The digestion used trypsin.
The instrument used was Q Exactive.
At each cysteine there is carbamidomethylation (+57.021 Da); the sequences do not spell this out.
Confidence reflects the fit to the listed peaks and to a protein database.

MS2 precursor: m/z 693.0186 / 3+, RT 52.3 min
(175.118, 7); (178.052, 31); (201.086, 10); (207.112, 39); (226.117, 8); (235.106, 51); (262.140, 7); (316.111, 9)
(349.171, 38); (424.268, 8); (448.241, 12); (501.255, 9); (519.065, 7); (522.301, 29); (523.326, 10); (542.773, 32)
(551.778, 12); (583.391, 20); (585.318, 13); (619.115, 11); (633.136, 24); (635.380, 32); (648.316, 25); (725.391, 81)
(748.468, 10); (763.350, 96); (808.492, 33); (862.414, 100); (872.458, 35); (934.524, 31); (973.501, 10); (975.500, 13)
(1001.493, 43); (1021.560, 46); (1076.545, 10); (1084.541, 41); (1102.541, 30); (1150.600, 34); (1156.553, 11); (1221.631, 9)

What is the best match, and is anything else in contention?
RPAVVSDFETLVDAEVSDK [near certain]

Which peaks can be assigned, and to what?
y8 (862.41), y7 (763.35), b7 (725.39), b9 (1001.49), b10-H2O (1084.54), y3 (349.17), b8 (872.46), b10-H2O(2+) (542.77), b10 (1102.54), y6 (648.32), y9 (975.50), b10(2+) (551.78), y4 (448.24), y10 (1076.55), b5 (523.33), internal AE (201.09), internal DAE (316.11), b9(2+) (501.26), b4 (424.27), y2 (262.14)

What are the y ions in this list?
y2, y3, y4, y6, y7, y8, y9 and y10.